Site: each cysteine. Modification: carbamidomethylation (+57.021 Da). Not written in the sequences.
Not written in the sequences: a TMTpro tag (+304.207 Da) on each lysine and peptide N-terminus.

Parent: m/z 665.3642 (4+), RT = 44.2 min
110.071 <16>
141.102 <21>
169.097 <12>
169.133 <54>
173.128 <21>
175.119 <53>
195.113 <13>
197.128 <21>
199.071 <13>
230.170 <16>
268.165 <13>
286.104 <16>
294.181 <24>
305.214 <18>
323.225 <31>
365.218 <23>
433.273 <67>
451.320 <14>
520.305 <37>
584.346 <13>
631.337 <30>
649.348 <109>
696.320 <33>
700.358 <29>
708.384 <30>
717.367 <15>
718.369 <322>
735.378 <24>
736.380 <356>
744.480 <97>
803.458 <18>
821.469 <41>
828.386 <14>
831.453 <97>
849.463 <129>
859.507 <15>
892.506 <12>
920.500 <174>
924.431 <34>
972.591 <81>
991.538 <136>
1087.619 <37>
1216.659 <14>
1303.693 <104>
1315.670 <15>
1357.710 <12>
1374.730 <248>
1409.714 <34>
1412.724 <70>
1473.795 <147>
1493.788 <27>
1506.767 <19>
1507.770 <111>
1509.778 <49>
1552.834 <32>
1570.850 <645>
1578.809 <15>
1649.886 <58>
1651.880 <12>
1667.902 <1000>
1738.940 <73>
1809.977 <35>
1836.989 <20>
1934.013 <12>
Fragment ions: 175.12 y1 | 744.48 y3 | 859.51 y4 | 972.59 y5 | 1087.62 y6 | 1216.66 y7 | 1303.69 y8 | 1374.73 y9 | 1473.80 y10 | 1570.85 y11 | 1667.90 y12 | 1738.94 y13 | 1809.98 y14 | 433.27 b1 | 520.31 b2 | 649.35 b3 | 736.38 b4 | 849.46 b5 | 920.50 b6 | 991.54 b7 | 1357.71 y9-17 | 1552.83 y11-18 | 1649.89 y12-18 | 631.34 b3-18 | 718.37 b4-18 | 831.45 b5-18 | 708.38 a4 | 821.47 a5 | 892.51 a6 | 141.10 int. AP-28 | 169.10 int. AP | 169.13 int. PV-28 | 195.11 int. PP | 197.13 int. PV | 268.17 int. PVA | 294.18 int. PPV | 365.22 int. APPV | 110.07 Imm-H | 305.21 tag ion
First choice: QSESIAAPPVASEDIDKHR
Est. probability: 0.99
Monoisotopic mass: 2657.4270 Da
Intensity explained: 87%
Backbone bonds with an ion: 17 of 18
From protein: Dmx-like 2 (Dmxl2, F1M3W5)
Location: 2396-2414
Species: Rattus norvegicus
Measured neutral mass: 2657.428 Da

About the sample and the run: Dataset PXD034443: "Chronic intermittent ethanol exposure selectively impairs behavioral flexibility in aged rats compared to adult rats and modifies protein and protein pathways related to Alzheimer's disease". Sample species: Rattus norvegicus. Experimental condition: material: hippocampus; time: aged (70 weeks old at start); tmt mix: ethanol gavage and water gavage rats; fraction: 16. The protease here was trypsin. The spectra were recorded on Q Exactive HF.